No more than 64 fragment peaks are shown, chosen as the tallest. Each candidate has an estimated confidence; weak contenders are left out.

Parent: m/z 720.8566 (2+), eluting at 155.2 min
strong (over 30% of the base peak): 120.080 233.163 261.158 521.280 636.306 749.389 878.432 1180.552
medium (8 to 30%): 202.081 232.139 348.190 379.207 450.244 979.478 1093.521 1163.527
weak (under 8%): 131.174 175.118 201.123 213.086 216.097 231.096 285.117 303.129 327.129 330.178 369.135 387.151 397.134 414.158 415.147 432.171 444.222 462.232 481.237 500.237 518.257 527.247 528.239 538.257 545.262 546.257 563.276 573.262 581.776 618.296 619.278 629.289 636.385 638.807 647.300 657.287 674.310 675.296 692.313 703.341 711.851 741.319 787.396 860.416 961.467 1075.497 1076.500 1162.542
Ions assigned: a2 (233.163), y6 (636.306), y11 (1180.552), imm(F) (120.080), y7 (749.389), y5 (521.280), b2 (261.158), y8 (878.432), y9 (979.478), y4 (450.244), y10 (1093.521), y3 (379.207), y11-17 (1163.527), y2 (232.139), int SN (202.081), b3 (348.190), y11-18^2 (581.776), y9-18^2 (481.237), int SNT (303.129), y11-18 (1162.542), int SNT-18 (285.117), int SNTE (432.171), b6-18 (674.310), int NT (216.097), y1 (175.118), b6-17 (675.296), p-18^2 (711.851), y10-17 (1076.500), b3-18 (330.178), int TE (231.096), y10-18^2 (538.257), y6-17 (619.278), int TE-18 (213.086), b4-18 (444.222), y12-17^2 (638.807), y8-18 (860.416), b5 (563.276), y9-18 (961.467), b4 (462.232), int LS (201.123), b5-17 (546.257), b7-18 (787.396)
Best candidate: FLSNTELN[Deamidated]AAFGR
Posterior probability: 0.99
Matched intensity: 91%; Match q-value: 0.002; Precursor neutral mass: 1439.699 Da; Order not fixed by the main ion series: F1-L2

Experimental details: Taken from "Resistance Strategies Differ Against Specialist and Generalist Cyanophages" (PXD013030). The sample was digested using trypsin. Which instrument and fragmentation? Q Exactive and HCD.